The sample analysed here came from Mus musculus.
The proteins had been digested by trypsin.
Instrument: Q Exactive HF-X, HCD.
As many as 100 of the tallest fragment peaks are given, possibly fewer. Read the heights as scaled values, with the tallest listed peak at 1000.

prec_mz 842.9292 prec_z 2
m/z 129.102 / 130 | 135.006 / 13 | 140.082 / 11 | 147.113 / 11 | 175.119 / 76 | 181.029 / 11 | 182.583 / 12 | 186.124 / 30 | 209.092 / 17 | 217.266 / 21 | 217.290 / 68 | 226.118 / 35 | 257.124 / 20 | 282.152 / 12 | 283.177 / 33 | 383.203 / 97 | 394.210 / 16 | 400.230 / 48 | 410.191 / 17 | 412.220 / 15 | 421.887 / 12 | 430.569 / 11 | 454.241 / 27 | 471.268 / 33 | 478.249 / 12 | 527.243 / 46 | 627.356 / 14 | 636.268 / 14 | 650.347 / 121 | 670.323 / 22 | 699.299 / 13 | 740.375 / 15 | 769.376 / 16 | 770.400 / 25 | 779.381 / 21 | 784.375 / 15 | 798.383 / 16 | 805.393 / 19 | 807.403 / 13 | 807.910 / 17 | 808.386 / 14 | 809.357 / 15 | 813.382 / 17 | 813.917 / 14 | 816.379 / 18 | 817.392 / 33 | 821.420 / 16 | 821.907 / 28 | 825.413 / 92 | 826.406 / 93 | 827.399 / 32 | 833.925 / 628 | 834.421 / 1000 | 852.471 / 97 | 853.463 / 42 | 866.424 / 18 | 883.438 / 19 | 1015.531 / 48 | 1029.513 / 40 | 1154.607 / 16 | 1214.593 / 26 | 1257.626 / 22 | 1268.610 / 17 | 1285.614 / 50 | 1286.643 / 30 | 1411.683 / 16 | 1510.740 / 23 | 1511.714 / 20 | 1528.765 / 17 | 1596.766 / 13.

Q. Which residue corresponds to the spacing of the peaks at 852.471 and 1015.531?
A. Gap: 163.060 | Match: tyrosine (Y) | Residue mass: 163.063

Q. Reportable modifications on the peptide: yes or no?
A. The answer is no.

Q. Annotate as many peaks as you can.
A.
- y1 +R, 175.119
- y3 +PQ, 400.230
- y4 +A, 471.268
- y6 +GV, 627.356
- y8 +PQ, 852.471
- y9 +Y, 1015.531
- y11++ +QR, 650.347
- b2 +QQ, 257.124
- b5 +EQR, 670.323
- b10, 1214.593
- b13 +APQ, 1510.740
- y3-NH3, 383.203
- y4-NH3, 454.241
- y10-NH3, 1154.607
- b11-NH3, 1268.610
- prec-H2O++, 833.925
- prec-NH3++, 834.421
- internal PQ, 226.118

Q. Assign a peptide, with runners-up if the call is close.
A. QQEQRYPQGVAPQR - near certain, 99%

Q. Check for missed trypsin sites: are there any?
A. n = 1; after R5.